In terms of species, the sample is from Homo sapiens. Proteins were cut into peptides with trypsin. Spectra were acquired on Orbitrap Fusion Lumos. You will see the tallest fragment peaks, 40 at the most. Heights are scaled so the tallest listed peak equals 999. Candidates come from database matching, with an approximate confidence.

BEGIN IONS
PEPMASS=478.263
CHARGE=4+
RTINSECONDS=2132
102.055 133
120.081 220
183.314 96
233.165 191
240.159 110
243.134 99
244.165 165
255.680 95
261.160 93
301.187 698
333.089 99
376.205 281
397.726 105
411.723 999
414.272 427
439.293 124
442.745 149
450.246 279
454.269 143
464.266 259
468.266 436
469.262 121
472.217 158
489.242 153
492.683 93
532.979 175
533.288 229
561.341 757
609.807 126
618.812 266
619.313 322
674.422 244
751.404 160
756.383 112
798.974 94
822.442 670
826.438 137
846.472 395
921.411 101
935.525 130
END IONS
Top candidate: HVRVMAGALEGDIFIGPK
Confidence: 0.99
Modified residues: none; Formula: C86H140N24O23S; Bonds covered: 9 of 17; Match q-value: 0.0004; From protein: Alpha-centractin (ACTR1A, P61163); Protein positions: 44-61; Protein's organism: Homo sapiens
Fragment ions: 102.06 (Imm-E), 120.08 (Imm-F), 233.17 (int(IF-28)), 243.13 (int(LE)), 244.17 (y2), 261.16 (int(IF)), 301.19 (y3), 376.21 (b7^2+), 411.72 (b8^2+), 414.27 (y4), 468.27 (b9^2+), 561.34 (y5), 609.81 (b12-18^2+), 618.81 (b12^2+), 619.31 (b12^2+ isotope), 674.42 (y6), 751.40 (b7), 822.44 (b8), 846.47 (y8), 935.53 (b9)